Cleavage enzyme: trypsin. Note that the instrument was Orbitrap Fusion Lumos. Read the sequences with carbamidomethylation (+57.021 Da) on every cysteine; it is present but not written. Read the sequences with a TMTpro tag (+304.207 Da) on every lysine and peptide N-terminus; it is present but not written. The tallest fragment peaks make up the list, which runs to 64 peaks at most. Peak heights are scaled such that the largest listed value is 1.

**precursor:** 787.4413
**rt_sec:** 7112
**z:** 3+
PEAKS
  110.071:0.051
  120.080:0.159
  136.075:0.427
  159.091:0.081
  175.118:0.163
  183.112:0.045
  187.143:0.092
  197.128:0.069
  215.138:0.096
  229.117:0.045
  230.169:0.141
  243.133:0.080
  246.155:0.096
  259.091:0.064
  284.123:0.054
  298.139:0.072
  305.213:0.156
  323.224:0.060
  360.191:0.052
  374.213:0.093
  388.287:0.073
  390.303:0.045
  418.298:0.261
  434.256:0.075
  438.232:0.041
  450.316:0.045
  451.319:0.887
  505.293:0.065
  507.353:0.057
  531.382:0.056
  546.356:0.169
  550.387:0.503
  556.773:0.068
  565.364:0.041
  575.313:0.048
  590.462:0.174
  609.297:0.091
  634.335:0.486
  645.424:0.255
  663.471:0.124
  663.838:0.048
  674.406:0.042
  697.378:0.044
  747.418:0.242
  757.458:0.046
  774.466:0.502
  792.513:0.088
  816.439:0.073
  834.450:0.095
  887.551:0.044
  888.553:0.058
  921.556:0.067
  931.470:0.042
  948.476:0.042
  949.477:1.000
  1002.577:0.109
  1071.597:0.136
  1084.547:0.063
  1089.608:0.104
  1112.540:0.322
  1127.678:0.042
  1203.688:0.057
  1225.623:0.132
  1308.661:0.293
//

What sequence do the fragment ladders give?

The uncharged mass of the precursor at m/z 787.4413 (3+) is 2359.302 Da.

y ions: C-terminus first, starting mass water plus a proton (19.018):
y1 451.319: +432.301 = K(+304.21)
y2 550.387: +99.068 = V
y3 663.471: +113.084 = L/I
y4 792.513: +129.042 = E
y5 921.556: +129.043 = E
From the final y ion to the whole peptide (MH+): 1438.75 = an unassigned stretch

With a proton (1.007) as the starting point, the b ladder from the N-terminus reads:
b1 434.256: +433.249 = E with the terminal +304.21
b2 505.293: +71.037 = A
b3 634.335: +129.042 = E
b4 747.418: +113.083 = L/I
b5 834.450: +87.032 = S
b6 949.477: +115.027 = D
b7 1112.540: +163.063 = Y
b8 1225.623: +113.083 = L/I

Given the precursor mass, the b ion at 1225.623 and the y ion at 921.556 break bonds that are 214.14 apart: a gap, perhaps L/I + T

Result: EAELSDYL<gap 214.14>EELVK, incomplete where a mass is shown. Mass does not tell L from I, so L stands for either.

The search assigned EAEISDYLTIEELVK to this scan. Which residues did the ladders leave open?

Gap 214.14 -> TI (214.132)
Total: 2359.302 Da calculated, 2359.302 Da from the precursor.

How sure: firm, 99%
Fragment assignments:
136.075 Y immonium
187.143 int. LT-CO
197.128 int. LT-H2O
215.138 int. LT
243.133 int. EI
259.091 int. EE
305.213 whole tag
434.256 b1
451.319 y1
505.293 b2
550.387 y2
634.335 b3
663.471 y3
747.418 b4
792.513 y4
816.439 b5-H2O
834.450 b5
921.556 y5
931.470 b6-H2O
949.477 b6
1084.547 a7
1112.540 b7
1225.623 b8
1308.661 b9-H2O